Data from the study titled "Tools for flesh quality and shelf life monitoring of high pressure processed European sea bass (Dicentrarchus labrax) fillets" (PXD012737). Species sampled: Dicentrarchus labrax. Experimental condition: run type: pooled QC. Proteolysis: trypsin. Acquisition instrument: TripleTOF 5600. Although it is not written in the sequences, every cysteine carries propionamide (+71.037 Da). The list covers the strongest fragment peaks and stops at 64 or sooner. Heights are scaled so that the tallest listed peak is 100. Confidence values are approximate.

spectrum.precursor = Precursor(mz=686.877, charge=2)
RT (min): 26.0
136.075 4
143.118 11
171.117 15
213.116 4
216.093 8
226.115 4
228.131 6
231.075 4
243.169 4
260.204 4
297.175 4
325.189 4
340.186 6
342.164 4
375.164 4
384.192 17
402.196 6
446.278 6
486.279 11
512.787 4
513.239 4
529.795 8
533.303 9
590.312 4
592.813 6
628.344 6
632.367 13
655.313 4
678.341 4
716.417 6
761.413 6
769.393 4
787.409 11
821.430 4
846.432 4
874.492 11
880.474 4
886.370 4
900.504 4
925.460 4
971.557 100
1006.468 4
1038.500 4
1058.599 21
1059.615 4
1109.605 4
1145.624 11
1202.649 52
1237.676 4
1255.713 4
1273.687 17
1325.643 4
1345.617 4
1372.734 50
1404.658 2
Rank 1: VAGSSPIEVSWLK
Reliability: 0.99
Alternative assignments: nothing close
Modifications: none; Molecular formula: C63H101N15O19; Theoretical neutral mass: 1371.7398 Da; Bond coverage: 10 of 12; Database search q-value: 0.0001; Protein: Ig-like domain-containing protein (A0A8P4GEM9); Observed mass: 1371.739 Da; Order not shown by the fragments: W11-K13
Peak labels:
ion	m/z
a2	143.12
b3	228.13
y2-17	243.17
PIE internal	340.19
b5-18	384.19
b5	402.20
y3	446.28
y8^2+	486.28
y9^2+	529.80
y4	533.30
y11-18^2+	592.81
y12-18^2+	628.34
y5	632.37
y6	761.41
y7	874.49
y8	971.56
y9	1058.60
y10	1145.62
y11	1202.65
y12	1273.69
p	1372.73